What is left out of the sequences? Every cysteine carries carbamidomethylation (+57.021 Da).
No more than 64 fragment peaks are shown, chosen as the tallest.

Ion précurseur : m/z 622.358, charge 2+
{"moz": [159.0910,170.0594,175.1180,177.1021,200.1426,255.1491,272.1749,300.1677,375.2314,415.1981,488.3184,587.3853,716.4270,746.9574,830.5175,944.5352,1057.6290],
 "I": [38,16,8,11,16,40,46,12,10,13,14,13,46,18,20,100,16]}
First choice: WLDIEVLSLR
Estimated probability: 99%
Molecular formula: C58H94N14O16
Monoisotopic mass: 1242.6972 Da
Backbone bonds with an ion: 8 of 9
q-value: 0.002
Residues whose order the peaks leave open: S8-L9
Marked peaks: W immonium at 159.0910; y1+ at 175.1180; a2+ at 272.1749; b2+ at 300.1677; y3+ at 375.2314; b3+ at 415.1981; y4+ at 488.3184; y5+ at 587.3853; y6+ at 716.4270; y8+ at 944.5352; y9+ at 1057.6290

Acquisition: Recorded for this sample: organism: Trichodesmium; material: colonies of mixed morphology; setting: open ocean surface, subtropical Atlantic; extract: SDS protein extract, tryptic digest. Proteolytic enzyme: trypsin. Source instrument: Q Exactive HF.